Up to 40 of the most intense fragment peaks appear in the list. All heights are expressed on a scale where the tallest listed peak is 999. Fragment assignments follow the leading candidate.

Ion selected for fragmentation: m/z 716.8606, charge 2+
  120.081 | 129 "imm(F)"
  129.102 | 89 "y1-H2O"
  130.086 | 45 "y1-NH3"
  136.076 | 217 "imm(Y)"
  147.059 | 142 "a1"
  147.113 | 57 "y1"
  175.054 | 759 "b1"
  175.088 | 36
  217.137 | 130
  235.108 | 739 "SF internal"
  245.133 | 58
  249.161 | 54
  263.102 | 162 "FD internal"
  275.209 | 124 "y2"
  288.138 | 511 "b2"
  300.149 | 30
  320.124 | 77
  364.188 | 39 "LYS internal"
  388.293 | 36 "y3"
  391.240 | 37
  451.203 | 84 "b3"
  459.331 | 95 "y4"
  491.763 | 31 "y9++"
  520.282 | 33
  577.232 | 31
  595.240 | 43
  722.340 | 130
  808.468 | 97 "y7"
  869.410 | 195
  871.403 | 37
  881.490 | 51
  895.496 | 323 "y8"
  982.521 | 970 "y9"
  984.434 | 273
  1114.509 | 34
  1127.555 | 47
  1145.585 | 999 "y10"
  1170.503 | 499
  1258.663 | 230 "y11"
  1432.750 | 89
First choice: [Carbamyl]-MLYSSSFDALKK
Estimated confidence: fairly confident, 85%
Alternatives: none found
Share of listed intensity explained: 76% | Backbone bonds with an ion: 9 of 11 | Neutral mass: 1431.707 Da | Order not shown by the fragments: S6-D8

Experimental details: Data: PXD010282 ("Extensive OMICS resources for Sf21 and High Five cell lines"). Organisms in this study: Spodoptera frugiperda and Trichoplusia ni. Recorded for this sample: strain: High Five; material: cells; extract: tryptic peptides, high pH reversed-phase prefractionated; method: MaxQuant Andromeda peak list, HCD FTMS. enzyme=trypsin. Fragment peaks have been charge-reduced to 1+ wherever their charge could be determined.